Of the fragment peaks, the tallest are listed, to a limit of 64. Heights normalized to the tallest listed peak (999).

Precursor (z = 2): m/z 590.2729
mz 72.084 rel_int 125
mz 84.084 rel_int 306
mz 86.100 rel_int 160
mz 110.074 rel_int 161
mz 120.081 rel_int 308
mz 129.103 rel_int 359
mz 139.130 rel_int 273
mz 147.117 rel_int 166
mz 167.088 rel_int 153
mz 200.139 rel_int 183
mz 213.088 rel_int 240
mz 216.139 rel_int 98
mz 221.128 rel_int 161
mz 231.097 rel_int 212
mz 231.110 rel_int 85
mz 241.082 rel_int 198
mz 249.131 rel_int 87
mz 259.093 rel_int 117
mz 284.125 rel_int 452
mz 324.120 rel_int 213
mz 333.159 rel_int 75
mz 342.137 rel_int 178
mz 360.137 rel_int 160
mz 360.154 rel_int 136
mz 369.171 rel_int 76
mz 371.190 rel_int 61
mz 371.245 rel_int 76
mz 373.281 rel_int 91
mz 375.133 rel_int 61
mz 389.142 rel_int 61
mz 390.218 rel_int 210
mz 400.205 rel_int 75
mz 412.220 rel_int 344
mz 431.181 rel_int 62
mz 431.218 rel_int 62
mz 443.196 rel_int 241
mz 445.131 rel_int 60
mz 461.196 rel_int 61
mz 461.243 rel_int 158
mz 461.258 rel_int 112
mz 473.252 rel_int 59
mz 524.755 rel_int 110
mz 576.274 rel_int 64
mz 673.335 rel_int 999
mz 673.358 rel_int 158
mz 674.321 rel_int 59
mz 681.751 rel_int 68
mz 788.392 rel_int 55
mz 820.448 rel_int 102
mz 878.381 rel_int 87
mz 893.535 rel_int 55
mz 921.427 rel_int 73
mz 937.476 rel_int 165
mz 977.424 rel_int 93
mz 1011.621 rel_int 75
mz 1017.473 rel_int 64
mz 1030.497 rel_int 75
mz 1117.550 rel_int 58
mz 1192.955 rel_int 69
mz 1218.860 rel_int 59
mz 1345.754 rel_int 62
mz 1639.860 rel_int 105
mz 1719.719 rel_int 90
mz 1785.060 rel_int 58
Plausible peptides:
#1 EETFPDAKGW (99%)
Mods: none
Formula: C54H74N12O18
Calculated mass: 1178.5244 Da
Intensity explained: 36%
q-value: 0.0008
Protein: Voltage-gated purine nucleotide uniporter SLC17A9 (SLC17A9, Q9BYT1)
Observed mass: 1178.531 Da
Stretches of unproven order: K8-W10
What each peak is: [(120.081, "immonium F"), (231.097, "a2"), (241.082, "b2-H2O"), (259.093, "b2"), (284.125, "PDA internal"), (360.137, "b3"), (360.154, "FPD internal"), (390.218, "y3"), (412.220, "PDAK internal"), (461.258, "y4"), (576.274, "y5"), (673.335, "y6")]

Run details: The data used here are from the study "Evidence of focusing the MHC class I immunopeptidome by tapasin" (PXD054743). Origin (species): Homo sapiens. Non-denaturing cell lysis, MHC class I immunoaffinity purification with pan-HLA class I antibody W6/32, acid elution of peptides, fractionation into 9 peptide pools per line; DDA on a SCIEX TripleTOF 5600+. Sample conditions: strain: LCL 721.220; material: B-lymphoblast cell line; genotype: HLA-B*44:02 with tapasin; extract: MHC class I immunoaffinity purified peptides, acid eluted; fraction: 7. The peptides were not produced by a protease digestion step. The instrument was TripleTOF 5600.